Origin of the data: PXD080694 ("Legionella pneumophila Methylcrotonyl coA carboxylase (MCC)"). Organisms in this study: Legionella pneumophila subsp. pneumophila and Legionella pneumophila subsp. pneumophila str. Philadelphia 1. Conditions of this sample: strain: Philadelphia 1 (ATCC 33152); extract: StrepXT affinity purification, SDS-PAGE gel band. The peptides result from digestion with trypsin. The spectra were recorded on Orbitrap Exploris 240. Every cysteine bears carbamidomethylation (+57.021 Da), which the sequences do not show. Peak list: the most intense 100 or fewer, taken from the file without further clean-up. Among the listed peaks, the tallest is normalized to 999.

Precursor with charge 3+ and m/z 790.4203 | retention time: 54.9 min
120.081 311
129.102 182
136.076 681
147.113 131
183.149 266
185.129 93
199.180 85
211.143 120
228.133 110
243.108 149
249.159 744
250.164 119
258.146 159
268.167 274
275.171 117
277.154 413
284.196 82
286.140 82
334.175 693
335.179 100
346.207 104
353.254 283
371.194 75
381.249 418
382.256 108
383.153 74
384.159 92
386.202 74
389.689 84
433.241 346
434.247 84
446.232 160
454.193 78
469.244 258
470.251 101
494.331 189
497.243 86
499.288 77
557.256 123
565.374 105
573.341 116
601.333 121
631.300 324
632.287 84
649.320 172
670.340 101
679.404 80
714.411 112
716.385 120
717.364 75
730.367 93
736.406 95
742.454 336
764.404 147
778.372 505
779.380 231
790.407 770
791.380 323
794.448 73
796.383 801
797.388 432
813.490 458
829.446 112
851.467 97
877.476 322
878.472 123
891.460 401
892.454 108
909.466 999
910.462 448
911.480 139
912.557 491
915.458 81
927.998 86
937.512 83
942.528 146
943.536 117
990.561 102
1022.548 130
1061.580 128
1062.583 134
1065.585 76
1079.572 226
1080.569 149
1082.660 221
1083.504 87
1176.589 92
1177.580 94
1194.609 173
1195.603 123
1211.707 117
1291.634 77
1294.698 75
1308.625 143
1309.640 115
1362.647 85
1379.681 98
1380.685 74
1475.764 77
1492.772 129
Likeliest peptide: LYGYPIGIIANN[Deamidated]GILFSESAQK
Reliability: 98%
Precursor mass error: +3.2 ppm; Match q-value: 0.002; From protein: Propionyl CoA carboxylase beta subunit (lpg1827, Q5ZUH1); Protein's organism: Legionella pneumophila
Peak labels: 147.113 -> y(1) | 275.171 -> y(2) | 346.207 -> y(3) | 433.241 -> y(4) | 649.320 -> y(6) | 796.383 -> y(7) | 909.466 -> y(8) | 1022.548 -> y(9) | 1079.572 -> y(10) | 1194.609 -> y(11) | 1308.625 -> y(12) | 1379.681 -> y(13) | 1492.772 -> y(14) | 277.154 -> b(2) | 334.175 -> b(3) | 497.243 -> b(4) | 764.404 -> b(7) | 877.476 -> b(8) | 990.561 -> b(9) | 129.102 -> y(1)-H2O | 258.146 -> y(2)-NH3 | 631.300 -> y(6)-H2O | 632.287 -> y(6)-NH3 | 778.372 -> y(7)-H2O | 389.689 -> y(7)-H2O^2 | 891.460 -> y(8)-H2O | 446.232 -> y(8)-H2O^2 | 1061.580 -> y(10)-H2O | 1176.589 -> y(11)-H2O | 1177.580 -> y(11)-NH3 | 1291.634 -> y(12)-NH3 | 1362.647 -> y(13)-NH3 | 1475.764 -> y(14)-NH3 | 927.998 -> y(18)-H2O^2 | 249.159 -> a(2) | 469.244 -> a(4) | 736.406 -> a(7) | 183.149 -> int. PI-CO | 185.129 -> int. IA | 211.143 -> int. PI | 268.167 -> int. PIG | 284.196 -> int. IGI | 286.140 -> int. N[Deamidated]GI | 381.249 -> int. PIGI | 494.331 -> int. PIGII | 565.374 -> int. PIGIIA | 120.081 -> immonium F | 136.076 -> immonium Y | 250.164 -> a(2) isotope | 335.179 -> b(3) isotope | 382.256 -> int. PIGI isotope | 434.247 -> y(4) isotope | 470.251 -> a(4) isotope | 779.380 -> y(7)-H2O isotope | 797.388 -> y(7) isotope | 878.472 -> b(8) isotope | 910.462 -> y(8) isotope | 1062.583 -> y(10)-H2O isotope | 1080.569 -> y(10) isotope | 1195.603 -> y(11) isotope | 1380.685 -> y(13) isotope